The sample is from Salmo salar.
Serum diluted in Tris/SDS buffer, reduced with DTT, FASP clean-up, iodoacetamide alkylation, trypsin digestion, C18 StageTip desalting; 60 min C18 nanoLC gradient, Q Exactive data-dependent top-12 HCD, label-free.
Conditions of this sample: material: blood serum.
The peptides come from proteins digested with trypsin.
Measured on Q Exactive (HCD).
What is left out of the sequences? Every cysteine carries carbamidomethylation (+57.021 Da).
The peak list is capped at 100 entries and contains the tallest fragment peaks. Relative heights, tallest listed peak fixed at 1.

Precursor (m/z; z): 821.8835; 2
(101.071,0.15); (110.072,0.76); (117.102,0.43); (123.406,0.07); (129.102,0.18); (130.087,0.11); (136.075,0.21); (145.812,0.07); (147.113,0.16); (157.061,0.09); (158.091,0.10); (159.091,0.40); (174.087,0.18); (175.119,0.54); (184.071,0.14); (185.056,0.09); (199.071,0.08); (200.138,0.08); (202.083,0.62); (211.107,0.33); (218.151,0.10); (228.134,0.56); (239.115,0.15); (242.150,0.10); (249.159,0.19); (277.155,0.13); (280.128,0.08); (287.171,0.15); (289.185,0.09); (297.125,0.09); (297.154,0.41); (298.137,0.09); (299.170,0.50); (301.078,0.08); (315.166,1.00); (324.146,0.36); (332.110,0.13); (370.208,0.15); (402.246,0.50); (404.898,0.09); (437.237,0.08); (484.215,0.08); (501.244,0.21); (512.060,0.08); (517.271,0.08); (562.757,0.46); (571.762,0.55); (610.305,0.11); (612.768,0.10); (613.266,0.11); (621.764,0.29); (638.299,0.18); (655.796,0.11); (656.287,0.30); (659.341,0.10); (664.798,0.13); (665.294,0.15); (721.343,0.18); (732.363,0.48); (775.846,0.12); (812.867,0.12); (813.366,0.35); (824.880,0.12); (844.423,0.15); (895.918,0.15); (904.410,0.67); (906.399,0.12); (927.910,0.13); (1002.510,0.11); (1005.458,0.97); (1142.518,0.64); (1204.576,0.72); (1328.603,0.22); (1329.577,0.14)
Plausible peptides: {"NSLWHTGDTNDQVR": "very strong, 99%"}
Mods: none; Chemical formula: C68H103N23O25; Precursor mass error: +1.8 ppm; Share of listed intensity explained: 67%; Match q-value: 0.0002; Order not shown by the fragments: N1-S2, G7-D8, T9-N10, Q12-V13
Assigned peaks:
immonium Q	101.07
immonium H	110.07
y1-NH3+	158.09
immonium W	159.09
a2+	174.09
y1+	175.12
b2-H2O+	184.07
b2-NH3+	185.06
QV-CO internal	200.14
b2+	202.08
QV internal	228.13
HT internal	239.12
a3+	287.17
b3-H2O+	297.15
b3-NH3+	298.14
b3+	315.17
WH internal	324.15
y3+	402.25
b4-NH3+	484.22
b4+	501.24
y4+	517.27
y10-H2O++	562.76
y10++	571.76
a5+	610.31
b5+	638.30
y11-H2O++	655.80
y11-NH3++	656.29
y11++	664.80
y11++ M+1	665.29
y12++	721.34
y6+	732.36
parent-NH3++	813.37
y8+	904.41
y9+	1005.46
y10+	1142.52
y11+	1328.60